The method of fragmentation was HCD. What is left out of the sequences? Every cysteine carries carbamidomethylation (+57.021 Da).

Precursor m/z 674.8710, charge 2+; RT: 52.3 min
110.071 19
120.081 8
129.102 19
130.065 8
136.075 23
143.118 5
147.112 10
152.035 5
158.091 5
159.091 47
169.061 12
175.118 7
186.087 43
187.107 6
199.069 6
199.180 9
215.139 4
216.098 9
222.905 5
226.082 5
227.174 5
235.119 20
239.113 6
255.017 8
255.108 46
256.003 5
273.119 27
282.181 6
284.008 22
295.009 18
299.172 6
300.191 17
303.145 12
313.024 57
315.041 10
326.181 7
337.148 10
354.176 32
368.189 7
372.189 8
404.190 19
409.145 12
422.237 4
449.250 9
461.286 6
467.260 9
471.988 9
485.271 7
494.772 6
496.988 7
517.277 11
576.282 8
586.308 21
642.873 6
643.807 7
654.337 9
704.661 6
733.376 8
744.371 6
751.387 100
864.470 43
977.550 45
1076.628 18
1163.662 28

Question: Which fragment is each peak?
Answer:
y6: 751.387
b3-H2O: 255.108
y8: 977.550
y7: 864.470
b2: 186.087
b4-H2O: 354.176
y10: 1163.662
b3: 273.119
PHLTH internal: 586.308
PH internal: 235.119
y3: 404.190
H immonium: 110.071
y9: 1076.628
SVI internal: 300.191
b2-NH3: 169.061
y2: 303.145
y4: 517.277
PHLT internal: 449.250
IL-CO internal: 199.180
b5-H2O: 467.260
y5: 654.337
QS internal: 216.098
F immonium: 120.081
b4: 372.189
y6-H2O: 733.376
b5: 485.271
SVI-H2O internal: 282.181
ILPH internal: 461.286
TH internal: 239.113
SV internal: 187.107
IL internal: 227.174
a2: 158.091
LT internal: 215.139

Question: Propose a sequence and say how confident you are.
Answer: GQSVILPHLTHF
Certainty: confident, 99%

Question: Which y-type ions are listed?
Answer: y2, y3, y4, y5, y6, y7, y8, y9 and y10.

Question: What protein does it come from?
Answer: RCC1 and BTB domain-containing protein 1 (RCBTB1, Q8NDN9), residues 315 to 326; number of other genes with the same peptide: 1.

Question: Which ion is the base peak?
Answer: m/z 751.387, ion y6, the last 6 residues (PHLTHF), charge 1+.

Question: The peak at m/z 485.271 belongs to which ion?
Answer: The peak at m/z 485.271 is the ion b5, which here means the first 5 residues (GQSVI), charge 1+.